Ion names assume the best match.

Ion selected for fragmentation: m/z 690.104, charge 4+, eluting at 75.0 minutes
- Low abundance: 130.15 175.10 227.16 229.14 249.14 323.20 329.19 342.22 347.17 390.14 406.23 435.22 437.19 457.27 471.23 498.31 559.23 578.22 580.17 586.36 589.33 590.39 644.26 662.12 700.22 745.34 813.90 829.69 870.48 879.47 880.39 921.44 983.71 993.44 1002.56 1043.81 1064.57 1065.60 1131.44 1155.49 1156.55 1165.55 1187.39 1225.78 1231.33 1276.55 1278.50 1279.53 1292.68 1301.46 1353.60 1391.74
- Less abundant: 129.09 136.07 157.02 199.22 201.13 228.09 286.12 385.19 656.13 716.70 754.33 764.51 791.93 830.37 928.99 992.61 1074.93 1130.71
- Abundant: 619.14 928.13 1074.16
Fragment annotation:
928.13 y15²⁺
619.14 y15³⁺
1074.16 y17²⁺
129.09 a2
754.33 y18³⁺
157.02 b2
286.12 b3
992.61 y16²⁺ or b17²⁺
791.93 y19³⁺
1130.71 y18²⁺
716.70 y17³⁺
830.37 y13²⁺
385.19 b4
764.51 y12²⁺
136.07 imm(Y)
175.10 y1
662.12 y16³⁺
498.31 b5
879.47 y14²⁺
700.22 y11²⁺
983.71 b17-H2O²⁺ or y16-H2O²⁺
578.22 y9²⁺
921.44 y7
870.48 y14-H2O²⁺
1187.39 y19²⁺
1155.49 y9
1156.55 y9+i
First choice: GVEVIIYEPVMKEDSFFNSRLER (prob. 99%)
Chemical formula: C124H193N31O38S | Backbone bonds with an ion: 14 of 22 | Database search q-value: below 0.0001 | Neutral mass: 2756.387 Da | Order taken from the database: G1-V2, E13-D14, S15-F16, F17-E22

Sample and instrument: Cleaved with trypsin. Mass spectrometer: Orbitrap Fusion. Fragmentation method: HCD. Fragments were measured at unit resolution, so match them within 0.5 m/z.